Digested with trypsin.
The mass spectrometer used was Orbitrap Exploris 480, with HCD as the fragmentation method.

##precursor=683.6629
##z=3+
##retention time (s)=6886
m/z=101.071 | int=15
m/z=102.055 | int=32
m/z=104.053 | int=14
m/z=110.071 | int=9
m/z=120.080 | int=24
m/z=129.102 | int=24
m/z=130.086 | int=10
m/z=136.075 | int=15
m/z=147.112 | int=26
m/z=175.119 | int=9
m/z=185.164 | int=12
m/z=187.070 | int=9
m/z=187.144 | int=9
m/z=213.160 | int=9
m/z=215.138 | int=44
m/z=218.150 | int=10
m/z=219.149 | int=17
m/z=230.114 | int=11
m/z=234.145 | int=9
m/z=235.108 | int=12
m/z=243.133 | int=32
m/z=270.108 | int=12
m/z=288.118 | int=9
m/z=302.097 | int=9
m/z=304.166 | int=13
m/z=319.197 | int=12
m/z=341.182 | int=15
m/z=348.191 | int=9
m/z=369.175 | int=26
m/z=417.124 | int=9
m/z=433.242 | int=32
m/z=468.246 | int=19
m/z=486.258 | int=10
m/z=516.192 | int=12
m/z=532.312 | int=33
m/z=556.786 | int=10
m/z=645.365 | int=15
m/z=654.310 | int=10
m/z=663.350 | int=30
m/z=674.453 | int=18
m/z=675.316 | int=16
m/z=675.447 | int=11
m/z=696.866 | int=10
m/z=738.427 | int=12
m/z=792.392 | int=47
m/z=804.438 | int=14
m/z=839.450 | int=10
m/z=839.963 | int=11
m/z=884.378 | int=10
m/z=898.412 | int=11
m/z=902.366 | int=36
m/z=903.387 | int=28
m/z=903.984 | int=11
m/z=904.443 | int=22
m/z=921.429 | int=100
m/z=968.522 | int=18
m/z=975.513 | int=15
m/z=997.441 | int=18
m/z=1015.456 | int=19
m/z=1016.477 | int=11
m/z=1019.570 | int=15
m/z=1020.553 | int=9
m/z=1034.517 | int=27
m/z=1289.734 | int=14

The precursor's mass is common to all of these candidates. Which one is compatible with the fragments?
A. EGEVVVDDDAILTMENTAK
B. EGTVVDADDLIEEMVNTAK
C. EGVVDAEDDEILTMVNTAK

Pick B, EGTVVDADDLIEEMVNTAK. Compare the matched b and y ions: 6 for A, 14 for B and 7 for C.

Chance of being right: 0.99
Labelled peaks:
y(8)	921.429
y(7)	792.392
int(IE-CO)	215.138
b(9)	902.366
y(5)	532.312
int(IE)	243.133
y(4)	433.242
a(1)	102.055
y(6)	663.350
y(9)	1034.517
y(1)	147.112
b(4)-H2O	369.175
y(1)-H2O	129.102
b(10)	1015.456
b(5)-H2O	468.246
b(10)-H2O	997.441
immonium M	104.053
b(3)-H2O	270.108
y(3)	319.197
b(7)-H2O	654.310
b(5)	486.258
y(1)-NH3	130.086
y(2)	218.150
b(3)	288.118
b(2)	187.070
int(DAD)	302.097
int(DADD)	417.124